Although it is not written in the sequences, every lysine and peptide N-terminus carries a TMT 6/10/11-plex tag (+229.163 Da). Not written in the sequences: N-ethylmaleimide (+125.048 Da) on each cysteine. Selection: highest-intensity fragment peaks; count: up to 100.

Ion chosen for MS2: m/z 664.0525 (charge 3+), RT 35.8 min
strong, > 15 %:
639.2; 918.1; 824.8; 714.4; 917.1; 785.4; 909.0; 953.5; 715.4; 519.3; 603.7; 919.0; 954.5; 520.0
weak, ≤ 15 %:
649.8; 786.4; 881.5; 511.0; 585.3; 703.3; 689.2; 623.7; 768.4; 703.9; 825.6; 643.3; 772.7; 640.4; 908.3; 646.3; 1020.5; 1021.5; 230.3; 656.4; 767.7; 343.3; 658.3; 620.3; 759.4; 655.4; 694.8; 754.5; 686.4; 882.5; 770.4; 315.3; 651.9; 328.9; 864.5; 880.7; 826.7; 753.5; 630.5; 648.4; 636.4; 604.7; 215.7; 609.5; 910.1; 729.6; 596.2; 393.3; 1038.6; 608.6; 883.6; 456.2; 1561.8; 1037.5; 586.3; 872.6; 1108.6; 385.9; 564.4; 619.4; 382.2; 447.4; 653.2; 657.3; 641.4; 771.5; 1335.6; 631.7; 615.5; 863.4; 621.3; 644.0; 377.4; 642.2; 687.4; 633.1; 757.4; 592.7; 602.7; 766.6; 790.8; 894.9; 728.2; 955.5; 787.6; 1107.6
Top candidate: IIEEAPAPGINPEVRR [confident]
Modifications: only the fixed ones
Formula: C85[13C]4H149N24[15N]O26
Theoretical neutral mass: 1989.1210 Da
Mass error: +7.4 ppm
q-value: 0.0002
Protein match: Methylcrotonoyl-CoA carboxylase subunit alpha, mitochondrial (Mccc1, Q99MR8)
Protein positions: 281-296
Order not shown by the fragments: P8-G9, P12-R16
Labelled peaks:
* 315.3 = a1+
* 343.3 = b1+
* 456.2 = b2+
* 519.3 = y9++
* 585.3 = b3+
* 586.3 = b3+ M+1
* 603.7 = y11++
* 639.2 = y12++
* 656.4 = y5+
* 657.3 = y5+ M+1
* 703.3 = y13++
* 714.4 = b4+
* 715.4 = b4+ M+1
* 768.4 = y14++ or b5-NH3+
* 770.4 = y6+
* 771.5 = y6+ M+1
* 785.4 = b5+
* 786.4 = b5+ M+1
* 824.8 = y15++
* 864.5 = b6-H2O+
* 953.5 = b7+
* 1037.5 = y9+
* 1107.6 = b9+
* 1108.6 = y10+

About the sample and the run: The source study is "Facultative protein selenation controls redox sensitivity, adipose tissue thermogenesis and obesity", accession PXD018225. Organism(s): Mus musculus. Protease: trypsin. Fragment spectra were generated by CID and measured on LTQ Orbitrap Velos. The fragment scans are low resolution (about ±0.5 m/z).